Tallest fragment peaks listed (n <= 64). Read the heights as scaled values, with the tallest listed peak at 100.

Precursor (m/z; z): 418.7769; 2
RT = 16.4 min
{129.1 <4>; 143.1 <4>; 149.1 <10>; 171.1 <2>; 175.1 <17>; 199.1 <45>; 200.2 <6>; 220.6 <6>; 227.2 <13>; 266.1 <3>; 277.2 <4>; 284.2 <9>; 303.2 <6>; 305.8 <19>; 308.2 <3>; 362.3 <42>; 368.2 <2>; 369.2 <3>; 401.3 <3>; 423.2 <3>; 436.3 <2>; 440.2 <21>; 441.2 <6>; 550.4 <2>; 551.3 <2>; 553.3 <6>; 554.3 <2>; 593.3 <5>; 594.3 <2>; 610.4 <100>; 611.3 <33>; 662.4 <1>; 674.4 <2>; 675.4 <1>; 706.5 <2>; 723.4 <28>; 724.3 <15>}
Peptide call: ILGIHKR
Estimated probability: 99%
Also possible: none found
Share of listed intensity explained: 89% | Bond coverage: 6 of 6 | Protein's organism: Homo sapiens | Measured neutral mass: 835.539 Da
Annotated peaks:
y1 +R 175.1
y2 +K 303.2
y3 +H 440.2
y4 +I 553.3
y4++ 277.2
y5 +G 610.4
y5++ 305.8
y6 +L 723.4
y6++ 362.3
b2 +IL 227.2
b3 +G 284.2
b6 +IHK 662.4
y3-NH3 423.2
y5-NH3 593.3
y6-NH3 706.5
b3-H2O 266.1
a2 199.1
a4 369.2
y3 13C 441.2
y4 13C 554.3
y5-NH3 13C 594.3
y5 13C 611.3
y6 13C 724.3

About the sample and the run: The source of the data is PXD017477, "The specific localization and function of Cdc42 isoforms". Sample organism: Homo sapiens. The study asks whether the two splice isoforms of CDC42, the ubiquitous (CDC42u) and the brain isoform (CDC42b), bind different partners. GFP-tagged constitutively active forms of each isoform, and a GFP-only control, were expressed in HEK cells and pulled down with GFP-Trap beads. Co-precipitated proteins were identified by LC-MS/MS with 4 replicates per condition. Experimental condition: strain: HEK; material: cell lysate; extract: GFP-Trap immunoprecipitation, on-bead trypsin/LysC digest; time: 2 days after transfection. Digestion was done with trypsin. Spectra from Orbitrap Fusion, fragmentation method HCD. Fragment m/z values are accurate only to about 0.5.